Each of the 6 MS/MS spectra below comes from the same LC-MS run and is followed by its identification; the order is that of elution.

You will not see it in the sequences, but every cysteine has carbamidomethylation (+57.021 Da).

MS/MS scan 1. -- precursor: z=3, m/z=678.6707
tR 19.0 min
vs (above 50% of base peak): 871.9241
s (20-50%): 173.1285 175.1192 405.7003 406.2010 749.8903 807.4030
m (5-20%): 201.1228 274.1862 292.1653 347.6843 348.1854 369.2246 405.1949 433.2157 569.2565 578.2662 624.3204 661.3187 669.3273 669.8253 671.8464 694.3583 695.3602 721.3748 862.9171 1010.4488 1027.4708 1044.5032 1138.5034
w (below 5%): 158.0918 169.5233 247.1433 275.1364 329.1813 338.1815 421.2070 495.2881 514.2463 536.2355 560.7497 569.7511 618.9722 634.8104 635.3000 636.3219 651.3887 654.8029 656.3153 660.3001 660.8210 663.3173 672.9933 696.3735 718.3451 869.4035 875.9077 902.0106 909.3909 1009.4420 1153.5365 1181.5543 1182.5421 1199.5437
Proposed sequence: YKEDGVAARPSAAAVDSGGGR
Probability correct: 0.99
Alternatives: n/a
Theoretical neutral mass: 2032.9926 Da
Backbone bonds with an ion: 12 of 20
Species: Frankia alni
Measured neutral mass: 2032.990 Da
Order not shown by the fragments: A8-R9, P10-A13, V15-D16, S17-G20
Annotation: y1-NH3 = 158.0918; y1 = 175.1192; b2-NH3 = 275.1364; b2 = 292.1653; b3 = 421.2070; y5 = 433.2157; y12-NH3++ = 514.2463; b4 = 536.2355; y20+++ = 624.3204; y14++ = 636.3219; y15++ = 671.8464; p-NH3+++ = 672.9933; b14++ = 694.3583; y8 = 718.3451; y16++ = 721.3748; y17++ = 749.8903; y18++ = 807.4030; y19-H2O++ = 862.9171; y19++ = 871.9241; y12-NH3 = 1027.4708; y12 = 1044.5032

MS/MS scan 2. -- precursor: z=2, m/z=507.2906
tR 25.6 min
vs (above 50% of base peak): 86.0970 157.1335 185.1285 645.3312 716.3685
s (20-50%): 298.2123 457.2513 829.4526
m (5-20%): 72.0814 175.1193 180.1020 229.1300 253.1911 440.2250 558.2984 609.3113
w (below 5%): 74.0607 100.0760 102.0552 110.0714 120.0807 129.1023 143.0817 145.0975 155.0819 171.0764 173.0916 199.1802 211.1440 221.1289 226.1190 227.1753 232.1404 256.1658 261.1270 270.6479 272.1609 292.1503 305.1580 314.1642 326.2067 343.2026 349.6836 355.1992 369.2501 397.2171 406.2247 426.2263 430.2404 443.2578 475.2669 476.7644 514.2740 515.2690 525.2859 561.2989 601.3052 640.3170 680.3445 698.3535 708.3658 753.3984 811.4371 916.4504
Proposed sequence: ALLASTPQGR
Probability correct: 0.99
Alternatives: n/a
Theoretical neutral mass: 1012.5665 Da
Backbone bonds with an ion: 7 of 9
Measured neutral mass: 1012.567 Da
Order not shown by the fragments: A1-L2, P7-Q8
Annotation: immonium T = 74.0607; immonium L/I = 86.0970; a2 = 157.1335; y1 = 175.1193; b2 = 185.1285; LL-CO internal = 199.1802; PQ internal = 226.1190; LL internal = 227.1753; y2 = 232.1404; y5-H2O++ = 270.6479; LAS internal = 272.1609; b3 = 298.2123; y6-H2O++ = 314.1642; y7-H2O++ = 349.6836; b4 = 369.2501; y8-H2O++ = 406.2247; y4-NH3 = 440.2250; y4 = 457.2513; y5 = 558.2984; y6 = 645.3312; y7-H2O = 698.3535; y7 = 716.3685; y8-H2O = 811.4371; y8 = 829.4526

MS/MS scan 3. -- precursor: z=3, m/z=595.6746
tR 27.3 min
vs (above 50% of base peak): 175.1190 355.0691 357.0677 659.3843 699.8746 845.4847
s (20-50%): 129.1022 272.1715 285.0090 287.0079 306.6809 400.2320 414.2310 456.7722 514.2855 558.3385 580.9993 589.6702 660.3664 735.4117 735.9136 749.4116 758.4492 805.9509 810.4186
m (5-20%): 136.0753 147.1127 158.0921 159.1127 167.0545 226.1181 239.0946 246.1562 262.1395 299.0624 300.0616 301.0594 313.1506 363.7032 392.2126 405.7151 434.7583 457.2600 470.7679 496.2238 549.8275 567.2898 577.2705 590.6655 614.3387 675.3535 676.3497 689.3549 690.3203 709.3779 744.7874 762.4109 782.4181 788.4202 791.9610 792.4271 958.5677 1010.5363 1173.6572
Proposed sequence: IRRGENTISVTGNVLR
Probability correct: 0.99
Alternatives: n/a
Theoretical neutral mass: 1784.0017 Da
Backbone bonds with an ion: 10 of 15
Species: Frankia alni
Measured neutral mass: 1784.002 Da
Order not shown by the fragments: I1-E5, G12-N13
Annotation: y1-NH3 = 158.0921; y1 = 175.1190; b5++ = 306.6809; b6++ = 363.7032; b7-NH3++ = 405.7151; b7++ = 414.2310; b8++ = 470.7679; b9++ = 514.2855; y5 = 558.3385; p-H2O+++ = 589.6702; b11++ = 614.3387; y6 = 659.3843; b13++ = 699.8746; b6-NH3 = 709.3779; b14++ = 749.4116; y7 = 758.4492; b15++ = 805.9509; b7-NH3 = 810.4186; y8 = 845.4847; y9 = 958.5677; b9-NH3 = 1010.5363; y11 = 1173.6572

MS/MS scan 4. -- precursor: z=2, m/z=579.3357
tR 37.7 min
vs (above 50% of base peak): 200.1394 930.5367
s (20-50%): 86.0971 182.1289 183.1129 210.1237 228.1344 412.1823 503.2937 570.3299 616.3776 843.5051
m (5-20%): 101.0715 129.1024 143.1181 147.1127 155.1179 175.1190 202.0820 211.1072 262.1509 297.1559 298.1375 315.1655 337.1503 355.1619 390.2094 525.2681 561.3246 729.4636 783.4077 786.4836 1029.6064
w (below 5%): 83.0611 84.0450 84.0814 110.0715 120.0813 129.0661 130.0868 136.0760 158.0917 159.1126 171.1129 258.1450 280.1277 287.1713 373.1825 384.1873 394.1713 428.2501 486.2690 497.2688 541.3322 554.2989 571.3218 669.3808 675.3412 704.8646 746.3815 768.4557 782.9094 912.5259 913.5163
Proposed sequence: QVSGGLLLQSR
Probability correct: 0.99
Alternatives: n/a
Theoretical neutral mass: 1156.6564 Da
Backbone bonds with an ion: 10 of 10
Species: Frankia alni
Measured neutral mass: 1156.657 Da
Order not shown by the fragments: none
Annotation: immonium Q-NH3 = 84.0450; immonium L/I = 86.0971; a1 = 101.0715; GL-CO internal = 143.1181; y1-NH3 = 158.0917; GL internal = 171.1129; y1 = 175.1190; a2 = 200.1394; SGG internal = 202.0820; b2-H2O = 210.1237; b2-NH3 = 211.1072; b2 = 228.1344; y2 = 262.1509; a3 = 287.1713; b3-H2O = 297.1559; b3-NH3 = 298.1375; b3 = 315.1655; b4-NH3 = 355.1619; y3-NH3 = 373.1825; y3 = 390.2094; b5-NH3 = 412.1823; y4-NH3 = 486.2690; y4 = 503.2937; b6-NH3 = 525.2681; p-H2O++ = 570.3299; y5 = 616.3776; y6 = 729.4636; b8 = 768.4557; y7 = 786.4836; y8 = 843.5051; y9-H2O = 912.5259; y9-NH3 = 913.5163; y9 = 930.5367; y10 = 1029.6064

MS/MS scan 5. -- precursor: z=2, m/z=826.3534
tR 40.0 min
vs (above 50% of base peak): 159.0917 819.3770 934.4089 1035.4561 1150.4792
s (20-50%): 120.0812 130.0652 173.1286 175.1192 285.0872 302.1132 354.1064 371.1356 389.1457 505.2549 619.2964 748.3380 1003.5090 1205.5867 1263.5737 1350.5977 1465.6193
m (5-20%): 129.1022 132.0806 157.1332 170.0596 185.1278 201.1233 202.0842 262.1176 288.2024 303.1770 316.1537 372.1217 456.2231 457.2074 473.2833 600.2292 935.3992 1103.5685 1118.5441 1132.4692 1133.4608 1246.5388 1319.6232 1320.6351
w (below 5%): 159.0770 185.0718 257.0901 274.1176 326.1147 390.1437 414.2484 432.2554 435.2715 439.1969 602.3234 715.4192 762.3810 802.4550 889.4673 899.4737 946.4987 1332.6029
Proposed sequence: WDSLDTDAENGCIR
Probability correct: 0.99
Alternatives: n/a
Theoretical neutral mass: 1650.6944 Da
Backbone bonds with an ion: 12 of 13
Species: Frankia alni
Measured neutral mass: 1650.692 Da
Order not shown by the fragments: G11-C12
Annotation: immonium W = 159.0917; SL-CO internal = 173.1286; y1 = 175.1192; SL internal = 201.1233; a2 = 274.1176; y2 = 288.2024; b2 = 302.1132; b3-H2O = 371.1356; b3 = 389.1457; y4 = 505.2549; y5 = 619.2964; y6 = 748.3380; y7 = 819.3770; y8 = 934.4089; y9 = 1035.4561; y10-H2O = 1132.4692; y10-NH3 = 1133.4608; y10 = 1150.4792; y11-NH3 = 1246.5388; y11 = 1263.5737; y12 = 1350.5977; y13 = 1465.6193

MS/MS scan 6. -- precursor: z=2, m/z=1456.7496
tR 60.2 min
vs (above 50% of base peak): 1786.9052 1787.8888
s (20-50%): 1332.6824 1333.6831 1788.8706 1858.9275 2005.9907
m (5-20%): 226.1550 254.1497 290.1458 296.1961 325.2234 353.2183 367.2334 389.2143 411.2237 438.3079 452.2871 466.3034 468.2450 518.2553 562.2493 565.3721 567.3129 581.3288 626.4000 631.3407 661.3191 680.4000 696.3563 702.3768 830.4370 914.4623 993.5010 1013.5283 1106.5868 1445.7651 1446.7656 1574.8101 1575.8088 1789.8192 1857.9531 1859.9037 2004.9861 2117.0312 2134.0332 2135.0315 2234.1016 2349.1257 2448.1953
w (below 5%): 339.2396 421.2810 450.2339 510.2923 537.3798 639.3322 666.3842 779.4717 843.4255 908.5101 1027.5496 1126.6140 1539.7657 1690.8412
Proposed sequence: VIGPVVDVEFAPDELPEIYQALEVDR
Probability correct: 0.99
Alternatives: n/a
Theoretical neutral mass: 2911.4855 Da
Backbone bonds with an ion: 18 of 25
Species: Frankia alni
Measured neutral mass: 2911.485 Da
Order not shown by the fragments: V1-P4, F10-A11, P12-D13, P16-E17, D25-R26
Annotation: GPV internal = 254.1497; y2 = 290.1458; PVV internal = 296.1961; a4 = 339.2396; GPVV internal = 353.2183; b4 = 367.2334; y3 = 389.2143; PVVD internal = 411.2237; a5 = 438.3079; b5 = 466.3034; PVVDV internal = 510.2923; y4 = 518.2553; a6 = 537.3798; b6 = 565.3721; y5 = 631.3407; PVVDVE internal = 639.3322; b7 = 680.4000; y6 = 702.3768; b8 = 779.4717; y7 = 830.4370; b9 = 908.5101; y8 = 993.5010; y9 = 1106.5868; b11 = 1126.6140; y11 = 1332.6824; y11 M+1 = 1333.6831; y12 = 1445.7651; y12 M+1 = 1446.7656; y13 = 1574.8101; y13 M+1 = 1575.8088; y17 = 2004.9861; y18 = 2134.0332

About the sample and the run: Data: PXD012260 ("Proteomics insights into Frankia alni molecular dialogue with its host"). The sample was obtained from Frankia alni ACN14a. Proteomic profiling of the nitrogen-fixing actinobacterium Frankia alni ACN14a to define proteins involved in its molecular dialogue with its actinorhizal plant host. The sample: strain: ACN14a. The enzyme used for digestion was trypsin. Measurements were performed with Q Exactive as the instrument.